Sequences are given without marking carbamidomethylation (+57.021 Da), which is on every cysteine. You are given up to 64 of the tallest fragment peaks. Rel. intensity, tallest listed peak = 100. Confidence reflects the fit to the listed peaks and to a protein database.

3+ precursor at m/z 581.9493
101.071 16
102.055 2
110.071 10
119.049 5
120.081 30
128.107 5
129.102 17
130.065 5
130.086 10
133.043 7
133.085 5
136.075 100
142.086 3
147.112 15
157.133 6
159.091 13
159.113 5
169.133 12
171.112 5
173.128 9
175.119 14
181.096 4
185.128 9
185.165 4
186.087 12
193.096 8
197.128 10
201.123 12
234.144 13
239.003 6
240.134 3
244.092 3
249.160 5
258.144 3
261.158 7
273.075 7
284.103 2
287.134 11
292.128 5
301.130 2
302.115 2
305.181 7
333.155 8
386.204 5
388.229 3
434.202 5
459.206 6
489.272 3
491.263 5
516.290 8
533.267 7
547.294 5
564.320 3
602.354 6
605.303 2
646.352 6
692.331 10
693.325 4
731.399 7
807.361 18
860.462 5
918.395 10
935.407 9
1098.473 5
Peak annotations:
y1: 147.11
y2: 234.14
y3: 305.18
y4: 491.26
y5: 605.30
y6: 692.33
y7: 807.36
y8: 935.41
y9: 1098.47
b2: 201.12
b3: 258.14
b4: 386.20
b5: 533.27
b6: 646.35
y1-H2O: 129.10
y1-NH3: 130.09
y8-NH3: 918.40
y8-H2O 2+: 459.21
b3-H2O: 240.13
a2: 173.13
int. GQ: 186.09
int. QD: 244.09
int. FL: 261.16
int. TGQ: 287.13
int. YQ: 292.13
int. NW: 301.13
int. GQF: 333.16
int. TGQF: 434.20
immonium Q: 101.07
immonium F: 120.08
immonium Y: 136.08
immonium W: 159.09
Potential peptides:
#1 VTGQFLYQDSNWASK (99%)
PTMs: none
Precursor error: -0.2 ppm
Share of listed intensity explained: 68%
Protein match: Transferrin receptor protein 1 (TFRC, P02786)
Observed mass: 1742.826 Da

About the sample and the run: The material is from Homo sapiens. Conditions of this sample: run type: fraction series; strain: HCCLM3; material: cells; health: hepatocellular carcinoma; method: Q Exactive, data-dependent LC-MS/MS. Fragmentation was done with HCD.